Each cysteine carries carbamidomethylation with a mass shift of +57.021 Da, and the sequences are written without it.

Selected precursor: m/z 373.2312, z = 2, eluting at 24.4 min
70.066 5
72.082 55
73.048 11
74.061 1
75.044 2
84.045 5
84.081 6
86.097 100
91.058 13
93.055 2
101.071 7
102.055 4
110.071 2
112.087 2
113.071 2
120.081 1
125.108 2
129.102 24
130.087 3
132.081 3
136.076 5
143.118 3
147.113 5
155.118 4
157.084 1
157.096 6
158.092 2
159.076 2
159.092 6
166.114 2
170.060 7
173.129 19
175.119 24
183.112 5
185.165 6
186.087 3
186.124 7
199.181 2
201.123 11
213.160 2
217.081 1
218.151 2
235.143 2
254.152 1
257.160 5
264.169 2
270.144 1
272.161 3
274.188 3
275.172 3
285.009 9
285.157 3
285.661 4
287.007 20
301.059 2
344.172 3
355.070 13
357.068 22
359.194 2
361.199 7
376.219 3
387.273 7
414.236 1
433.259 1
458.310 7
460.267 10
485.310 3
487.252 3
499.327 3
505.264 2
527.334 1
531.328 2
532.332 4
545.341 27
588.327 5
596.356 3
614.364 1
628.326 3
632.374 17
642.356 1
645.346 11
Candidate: LSSALVR (99%)
Formula: C32H60N10O10 | Calculated monoisotopic mass: 744.4494 Da | Error: -2.1 ppm | Intensity explained: 51% | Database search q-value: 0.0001 | Protein's organism: Frankia alni | Precursor neutral mass: 744.448 Da
Marked peaks: 175.119: y1 | 274.188: y2 | 387.273: y3 | 458.310: y4 | 545.341: y5 | 632.374: y6 | 201.123: b2 | 359.194: b4 | 158.092: y1-NH3 | 257.160: y2-NH3 | 527.334: y5-H2O | 264.169: y5-H2O²⁺ | 614.364: y6-H2O | 183.112: b2-H2O | 270.144: b3-H2O | 173.129: a2 | 159.076: int SA | 185.165: int LV-CO | 213.160: int LV | 254.152: int SAL-H2O | 272.161: int SAL | 72.082: immonium V | 86.097: immonium L/I | 112.087: immonium R-NH3
Probable second peptide in the scan: LKVTGIETGKA [z=3] - 218.151: y2 | 275.172: y3 | 376.219: y4 | 499.327: b5 | 505.264: y5

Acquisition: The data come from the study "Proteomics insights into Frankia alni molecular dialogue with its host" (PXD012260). The sample was obtained from Frankia alni ACN14a. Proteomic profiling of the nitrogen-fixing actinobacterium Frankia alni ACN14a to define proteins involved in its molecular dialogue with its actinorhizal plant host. Recorded for this sample: strain: ACN14a. Proteins were digested with trypsin. Which instrument? Q Exactive.